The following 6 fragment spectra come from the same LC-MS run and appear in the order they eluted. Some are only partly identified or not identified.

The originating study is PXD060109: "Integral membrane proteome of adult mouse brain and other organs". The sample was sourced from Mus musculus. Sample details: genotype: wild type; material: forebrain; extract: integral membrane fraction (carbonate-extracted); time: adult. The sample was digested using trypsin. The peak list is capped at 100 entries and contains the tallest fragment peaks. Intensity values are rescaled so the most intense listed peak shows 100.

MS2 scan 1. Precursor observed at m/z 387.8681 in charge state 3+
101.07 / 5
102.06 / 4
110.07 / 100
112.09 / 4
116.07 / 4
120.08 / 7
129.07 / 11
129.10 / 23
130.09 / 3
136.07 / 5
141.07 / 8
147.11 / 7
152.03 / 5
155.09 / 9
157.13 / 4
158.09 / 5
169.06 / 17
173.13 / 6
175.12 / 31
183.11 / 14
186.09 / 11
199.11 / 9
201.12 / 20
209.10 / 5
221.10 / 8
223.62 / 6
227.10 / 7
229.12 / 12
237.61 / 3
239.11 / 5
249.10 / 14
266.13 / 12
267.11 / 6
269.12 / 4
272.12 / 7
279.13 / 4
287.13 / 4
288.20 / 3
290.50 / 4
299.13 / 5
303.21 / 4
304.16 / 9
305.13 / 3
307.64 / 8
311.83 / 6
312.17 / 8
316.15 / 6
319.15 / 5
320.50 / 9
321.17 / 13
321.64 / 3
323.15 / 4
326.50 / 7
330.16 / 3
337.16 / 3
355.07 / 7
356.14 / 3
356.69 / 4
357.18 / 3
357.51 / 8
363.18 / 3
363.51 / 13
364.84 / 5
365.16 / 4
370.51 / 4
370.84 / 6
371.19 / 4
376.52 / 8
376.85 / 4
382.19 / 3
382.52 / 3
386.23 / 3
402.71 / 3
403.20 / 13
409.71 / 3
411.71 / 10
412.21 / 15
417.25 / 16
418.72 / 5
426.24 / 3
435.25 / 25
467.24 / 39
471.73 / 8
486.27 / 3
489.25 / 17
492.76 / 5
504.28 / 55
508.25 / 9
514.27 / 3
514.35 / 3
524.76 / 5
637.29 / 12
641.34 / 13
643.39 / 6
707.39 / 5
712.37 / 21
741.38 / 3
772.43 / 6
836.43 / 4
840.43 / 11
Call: LDPEEM[Oxidation]KRK
Match confidence: 90%
Not ruled out: none in contention
Labelled peaks:
m/z 147.11: y1
m/z 303.21: y2
m/z 707.39: y5
m/z 836.43: y6
m/z 418.72: y6 2+
m/z 467.24: y7 2+
m/z 311.83: y7 3+
m/z 524.76: y8 2+
m/z 229.12: b2
m/z 508.25: b8 2+
m/z 129.10: y1-H2O
m/z 130.09: y1-NH3
m/z 514.35: y4-CH4SO
m/z 643.39: y5-CH4SO
m/z 772.43: y6-CH4SO
m/z 409.71: y6-H2O 2+
m/z 435.25: y7-CH4SO 2+
m/z 492.76: y8-CH4SO 2+
m/z 201.12: a2
m/z 382.19: precursor-NH3 3+
m/z 102.06: imm E
m/z 112.09: imm R-NH3
Likely also present: GQHQAHSLER, 3+, precursor 388.19. Ions: y1 175.12, b2 186.09, y2 304.16, b3 323.15, y3 417.25, y4 504.28, y5 641.34, y6 712.37, y7 840.43

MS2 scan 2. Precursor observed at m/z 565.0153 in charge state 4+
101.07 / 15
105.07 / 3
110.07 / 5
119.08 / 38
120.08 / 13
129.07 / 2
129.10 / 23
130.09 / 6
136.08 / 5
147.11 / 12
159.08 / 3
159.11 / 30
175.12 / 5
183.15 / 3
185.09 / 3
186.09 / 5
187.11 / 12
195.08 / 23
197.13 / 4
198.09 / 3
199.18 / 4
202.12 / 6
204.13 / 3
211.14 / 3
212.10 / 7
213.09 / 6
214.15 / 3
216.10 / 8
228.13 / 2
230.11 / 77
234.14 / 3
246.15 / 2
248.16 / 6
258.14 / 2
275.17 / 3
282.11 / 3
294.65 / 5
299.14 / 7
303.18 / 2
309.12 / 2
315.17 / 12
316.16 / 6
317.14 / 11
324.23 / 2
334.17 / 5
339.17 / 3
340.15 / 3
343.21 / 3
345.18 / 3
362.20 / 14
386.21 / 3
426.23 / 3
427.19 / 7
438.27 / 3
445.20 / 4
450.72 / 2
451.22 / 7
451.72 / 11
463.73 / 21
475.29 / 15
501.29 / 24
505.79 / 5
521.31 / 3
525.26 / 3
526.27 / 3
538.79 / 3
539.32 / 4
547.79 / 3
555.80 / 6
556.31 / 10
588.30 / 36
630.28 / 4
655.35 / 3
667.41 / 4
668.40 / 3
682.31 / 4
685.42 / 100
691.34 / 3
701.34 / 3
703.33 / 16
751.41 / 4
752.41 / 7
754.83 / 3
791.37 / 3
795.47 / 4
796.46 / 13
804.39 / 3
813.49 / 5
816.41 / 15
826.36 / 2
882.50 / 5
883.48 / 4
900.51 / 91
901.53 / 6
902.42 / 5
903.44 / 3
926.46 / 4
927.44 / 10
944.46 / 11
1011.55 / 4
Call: FKQTTGSGSSQELDHEQYSK
Match confidence: 90%
Not ruled out: none in contention
Labelled peaks:
m/z 147.11: y1
m/z 234.14: y2
m/z 525.26: y4
m/z 791.37: y6
m/z 682.31: y11 2+
m/z 826.36: y15 2+
m/z 129.10: y1-H2O
m/z 130.09: y1-NH3
m/z 630.28: y10-NH3 2+
m/z 101.07: imm Q
m/z 110.07: imm H
m/z 120.08: imm F
m/z 136.08: imm Y

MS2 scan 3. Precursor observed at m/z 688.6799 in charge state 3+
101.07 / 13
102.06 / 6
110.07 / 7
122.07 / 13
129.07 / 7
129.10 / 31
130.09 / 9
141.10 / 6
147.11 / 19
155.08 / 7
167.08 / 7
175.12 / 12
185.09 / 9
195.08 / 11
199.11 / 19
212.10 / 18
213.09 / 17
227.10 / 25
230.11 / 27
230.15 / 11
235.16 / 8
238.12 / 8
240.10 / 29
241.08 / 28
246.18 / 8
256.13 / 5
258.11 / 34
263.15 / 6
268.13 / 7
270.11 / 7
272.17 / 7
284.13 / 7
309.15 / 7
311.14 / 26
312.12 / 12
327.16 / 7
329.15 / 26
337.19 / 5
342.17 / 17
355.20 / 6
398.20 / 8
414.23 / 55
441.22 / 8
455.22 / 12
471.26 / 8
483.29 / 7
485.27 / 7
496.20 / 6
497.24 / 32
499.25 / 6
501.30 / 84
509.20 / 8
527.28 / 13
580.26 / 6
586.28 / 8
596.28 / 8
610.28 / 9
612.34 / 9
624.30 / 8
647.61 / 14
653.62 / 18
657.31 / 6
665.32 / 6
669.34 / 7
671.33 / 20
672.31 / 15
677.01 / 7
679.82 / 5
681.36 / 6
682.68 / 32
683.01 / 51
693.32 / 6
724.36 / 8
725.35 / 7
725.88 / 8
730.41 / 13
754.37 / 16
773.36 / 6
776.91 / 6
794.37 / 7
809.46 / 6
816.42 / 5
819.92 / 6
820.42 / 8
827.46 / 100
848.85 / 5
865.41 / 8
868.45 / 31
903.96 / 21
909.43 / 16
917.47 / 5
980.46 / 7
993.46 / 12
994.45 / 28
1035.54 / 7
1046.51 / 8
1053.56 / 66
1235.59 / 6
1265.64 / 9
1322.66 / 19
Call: QEAPSTKGPDPEPTQPGTVK
Match confidence: 99%
Not ruled out: none in contention
Labelled peaks:
m/z 147.11: y1
m/z 246.18: y2
m/z 501.30: y5
m/z 730.41: y7
m/z 827.46: y8
m/z 414.23: y8 2+
m/z 1053.56: y10
m/z 527.28: y10 2+
m/z 1265.64: y12
m/z 1322.66: y13
m/z 725.88: y14 2+
m/z 819.92: y16 2+
m/z 868.45: y17 2+
m/z 903.96: y18 2+
m/z 258.11: b2
m/z 329.15: b3
m/z 129.10: y1-H2O
m/z 130.09: y1-NH3
m/z 483.29: y5-H2O
m/z 612.34: y6-NH3
m/z 1035.54: y10-H2O
m/z 240.10: b2-H2O
m/z 241.08: b2-NH3
m/z 311.14: b3-H2O
m/z 312.12: b3-NH3
m/z 496.20: b5-NH3
m/z 724.36: b7-H2O
m/z 993.46: b10-H2O
m/z 994.45: b10-NH3
m/z 497.24: b10-H2O 2+
m/z 610.28: b12-H2O 2+
m/z 773.36: b15-H2O 2+
m/z 101.07: a1
m/z 230.11: a2
m/z 682.68: precursor-H2O 3+
m/z 683.01: precursor-NH3 3+
m/z 155.08: internal-GP
m/z 167.08: internal-PS-H2O
m/z 185.09: internal-PS
m/z 199.11: internal-PT
m/z 213.09: internal-PD
m/z 227.10: internal-PE
m/z 230.15: internal-TK
m/z 238.12: internal-APS-H2O
m/z 256.13: internal-APS
m/z 270.11: internal-GPD
m/z 309.15: internal-PTQ-H2O
m/z 327.16: internal-PTQ
m/z 355.20: internal-PGTV
m/z 398.20: internal-KGPD
m/z 471.26: internal-PSTKG
m/z 102.06: imm E
m/z 820.42: y16 2+ isotope

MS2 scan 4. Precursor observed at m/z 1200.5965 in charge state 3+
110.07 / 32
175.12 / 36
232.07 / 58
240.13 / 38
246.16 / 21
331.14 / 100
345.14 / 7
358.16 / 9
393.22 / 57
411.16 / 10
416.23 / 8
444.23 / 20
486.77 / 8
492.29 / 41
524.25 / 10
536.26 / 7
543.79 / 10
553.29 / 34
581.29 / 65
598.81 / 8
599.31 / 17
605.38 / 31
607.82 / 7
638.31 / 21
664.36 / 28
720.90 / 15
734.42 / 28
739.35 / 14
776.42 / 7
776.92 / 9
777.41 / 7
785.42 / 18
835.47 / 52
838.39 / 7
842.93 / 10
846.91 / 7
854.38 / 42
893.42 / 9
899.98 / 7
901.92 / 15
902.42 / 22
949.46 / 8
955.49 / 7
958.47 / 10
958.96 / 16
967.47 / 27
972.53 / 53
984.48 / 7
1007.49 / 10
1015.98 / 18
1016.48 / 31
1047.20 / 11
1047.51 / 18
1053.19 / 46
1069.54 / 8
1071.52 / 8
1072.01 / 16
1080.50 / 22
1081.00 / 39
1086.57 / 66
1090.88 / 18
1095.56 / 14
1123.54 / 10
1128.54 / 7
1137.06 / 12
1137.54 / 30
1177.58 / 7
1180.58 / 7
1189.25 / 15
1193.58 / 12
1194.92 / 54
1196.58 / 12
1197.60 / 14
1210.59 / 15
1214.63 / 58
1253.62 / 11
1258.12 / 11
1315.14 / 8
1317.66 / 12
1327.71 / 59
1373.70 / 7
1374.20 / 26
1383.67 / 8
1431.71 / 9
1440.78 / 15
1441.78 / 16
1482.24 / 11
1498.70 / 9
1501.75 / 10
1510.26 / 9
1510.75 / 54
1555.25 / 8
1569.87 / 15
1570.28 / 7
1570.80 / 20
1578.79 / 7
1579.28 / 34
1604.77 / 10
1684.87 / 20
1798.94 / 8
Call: AC[Carbamidomethyl]VIHGTDLKDFTSEQIDEILQNHTEIVFAR
Match confidence: 99%
Not ruled out: none in contention
Labelled peaks:
m/z 175.12: y1
m/z 246.16: y2
m/z 393.22: y3
m/z 492.29: y4
m/z 605.38: y5
m/z 734.42: y6
m/z 835.47: y7
m/z 972.53: y8
m/z 486.77: y8 2+
m/z 1086.57: y9
m/z 543.79: y9 2+
m/z 1214.63: y10
m/z 607.82: y10 2+
m/z 1327.71: y11
m/z 664.36: y11 2+
m/z 1440.78: y12
m/z 720.90: y12 2+
m/z 785.42: y13 2+
m/z 1684.87: y14
m/z 842.93: y14 2+
m/z 1373.70: y23 2+
m/z 1510.26: y26 2+
m/z 1578.79: y27 2+
m/z 232.07: b2
m/z 331.14: b3
m/z 444.23: b4
m/z 581.29: b5
m/z 638.31: b6
m/z 739.35: b7
m/z 854.38: b8
m/z 967.47: b9
m/z 1095.56: b10
m/z 1210.59: b11
m/z 901.92: b16 2+
m/z 958.47: b17 2+
m/z 1015.98: b18 2+
m/z 1080.50: b19 2+
m/z 1193.58: b21 2+
m/z 955.49: y8-NH3
m/z 1069.54: y9-NH3
m/z 1197.60: y10-NH3
m/z 598.81: y10-H2O 2+
m/z 599.31: y10-NH3 2+
m/z 776.42: y13-H2O 2+
m/z 776.92: y13-NH3 2+
m/z 1501.75: y26-NH3 2+
m/z 1570.28: y27-NH3 2+
m/z 949.46: b9-H2O
m/z 893.42: b16-NH3 2+
m/z 416.23: a4
m/z 553.29: a5
m/z 1194.92: precursor-NH3 3+
m/z 345.14: internal-SEQ
m/z 358.16: internal-IDE
m/z 411.16: internal-HGTD
m/z 110.07: imm H
m/z 902.42: b16 2+ isotope
m/z 958.96: b17 2+ isotope
m/z 1016.48: b18 2+ isotope
m/z 1081.00: b19 2+ isotope
m/z 1441.78: y12 isotope

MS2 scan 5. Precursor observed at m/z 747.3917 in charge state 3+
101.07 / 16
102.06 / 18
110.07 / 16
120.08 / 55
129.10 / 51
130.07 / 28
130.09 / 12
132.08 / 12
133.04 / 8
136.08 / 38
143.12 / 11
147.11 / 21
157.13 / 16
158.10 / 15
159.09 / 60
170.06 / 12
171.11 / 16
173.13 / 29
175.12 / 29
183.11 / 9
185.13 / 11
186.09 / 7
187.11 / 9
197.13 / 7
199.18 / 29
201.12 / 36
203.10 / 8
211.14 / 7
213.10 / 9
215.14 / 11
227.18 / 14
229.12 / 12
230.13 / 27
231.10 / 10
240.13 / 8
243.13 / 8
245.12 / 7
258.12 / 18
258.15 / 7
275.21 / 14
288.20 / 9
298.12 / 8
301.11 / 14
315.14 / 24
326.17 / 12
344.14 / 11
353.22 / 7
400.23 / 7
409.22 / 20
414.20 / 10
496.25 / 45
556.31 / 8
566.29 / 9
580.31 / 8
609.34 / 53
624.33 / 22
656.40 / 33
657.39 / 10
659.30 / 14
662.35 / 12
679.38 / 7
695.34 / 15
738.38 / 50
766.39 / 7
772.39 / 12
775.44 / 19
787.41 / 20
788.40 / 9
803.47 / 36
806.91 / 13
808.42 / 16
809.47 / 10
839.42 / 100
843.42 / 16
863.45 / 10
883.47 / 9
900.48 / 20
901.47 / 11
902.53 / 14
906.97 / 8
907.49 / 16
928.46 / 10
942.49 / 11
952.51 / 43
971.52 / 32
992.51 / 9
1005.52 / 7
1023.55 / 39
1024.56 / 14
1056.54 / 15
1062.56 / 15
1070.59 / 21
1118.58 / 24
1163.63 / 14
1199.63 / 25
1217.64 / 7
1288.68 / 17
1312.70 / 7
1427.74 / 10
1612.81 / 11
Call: not identified

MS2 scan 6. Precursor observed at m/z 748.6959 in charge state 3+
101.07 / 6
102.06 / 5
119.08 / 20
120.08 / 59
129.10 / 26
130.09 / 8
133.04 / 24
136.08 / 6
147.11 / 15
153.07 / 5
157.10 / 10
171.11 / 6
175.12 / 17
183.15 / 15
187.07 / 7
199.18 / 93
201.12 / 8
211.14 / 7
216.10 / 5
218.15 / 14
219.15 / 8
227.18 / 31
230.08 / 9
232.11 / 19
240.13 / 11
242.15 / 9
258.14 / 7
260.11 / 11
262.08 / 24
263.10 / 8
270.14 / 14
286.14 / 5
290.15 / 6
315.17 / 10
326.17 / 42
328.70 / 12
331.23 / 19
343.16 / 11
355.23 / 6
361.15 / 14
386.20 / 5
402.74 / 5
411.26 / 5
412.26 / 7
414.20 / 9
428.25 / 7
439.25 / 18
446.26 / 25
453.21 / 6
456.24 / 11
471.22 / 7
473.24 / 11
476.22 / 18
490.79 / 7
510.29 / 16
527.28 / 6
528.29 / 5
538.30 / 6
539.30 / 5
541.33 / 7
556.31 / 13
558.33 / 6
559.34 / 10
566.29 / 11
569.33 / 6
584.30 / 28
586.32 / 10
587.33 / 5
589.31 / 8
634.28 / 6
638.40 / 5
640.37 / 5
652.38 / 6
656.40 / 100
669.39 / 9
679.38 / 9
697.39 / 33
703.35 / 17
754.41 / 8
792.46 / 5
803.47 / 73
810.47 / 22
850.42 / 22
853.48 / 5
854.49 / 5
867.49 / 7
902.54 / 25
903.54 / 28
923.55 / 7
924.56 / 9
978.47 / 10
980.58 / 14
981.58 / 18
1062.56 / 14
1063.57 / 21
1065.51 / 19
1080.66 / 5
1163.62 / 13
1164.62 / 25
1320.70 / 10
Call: FDATQAFVGELSQFNIWDR
Match confidence: 90%
Not ruled out: none in contention
Labelled peaks:
m/z 175.12: y1
m/z 290.15: y2
m/z 476.22: y3
m/z 589.31: y4
m/z 703.35: y5
m/z 850.42: y6
m/z 978.47: y7
m/z 1065.51: y8
m/z 263.10: b2
m/z 634.28: b6
m/z 101.07: imm Q
m/z 102.06: imm E
m/z 120.08: imm F